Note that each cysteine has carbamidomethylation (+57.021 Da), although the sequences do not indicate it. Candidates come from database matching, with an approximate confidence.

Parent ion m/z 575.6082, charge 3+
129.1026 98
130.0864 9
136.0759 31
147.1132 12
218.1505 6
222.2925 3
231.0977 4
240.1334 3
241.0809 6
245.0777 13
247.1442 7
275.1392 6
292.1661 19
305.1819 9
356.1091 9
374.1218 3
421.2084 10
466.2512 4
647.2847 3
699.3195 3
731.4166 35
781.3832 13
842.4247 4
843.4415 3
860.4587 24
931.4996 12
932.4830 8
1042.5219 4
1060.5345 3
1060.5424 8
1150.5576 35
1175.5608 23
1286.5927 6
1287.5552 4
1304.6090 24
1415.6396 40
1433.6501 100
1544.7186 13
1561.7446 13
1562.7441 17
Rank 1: YKEEDEAEGNRVSAK
Confidence: 0.99
Calculated mass: 1723.8013 Da; Precursor mass error: +0.8 ppm; Protein: Hsp70-like protein (BJF96_g302, A0A2J8E5I6); Position in protein: 527-541; Protein's organism: Verticillium dahliae
Fragment matches: 129.10 = y(1)-H2O, 130.09 = y(1)-NH3, 136.08 = imm(Y), 147.11 = y(1), 218.15 = y(2), 245.08 = internal ED, 275.14 = b(2)-NH3, 292.17 = b(2), 305.18 = y(3), 356.11 = internal EED-H2O, 374.12 = internal EED, 421.21 = b(3), 466.25 = y(9) 2+, 731.42 = y(7), 781.38 = y(14) 2+, 860.46 = y(8), 931.50 = y(9), 1042.52 = y(10)-H2O, 1060.53 = y(10), 1175.56 = y(11), 1286.59 = y(12)-H2O, 1304.61 = y(12), 1415.64 = y(13)-H2O, 1433.65 = y(13), 1544.72 = y(14)-NH3, 1561.74 = y(14), 1562.74 = y(14) isotope

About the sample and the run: Biological source: Verticillium dahliae JR2. Recorded for this sample: strain: JR2; material: mycelium; medium: potato dextrose medium; time: 72 h growth; extract: GFP-Trap affinity pull-down. Proteins were digested with trypsin. The spectra were recorded on Q Exactive HF. Multiply charged fragments may be listed at their singly charged m/z, since the data were charge-deconvoluted.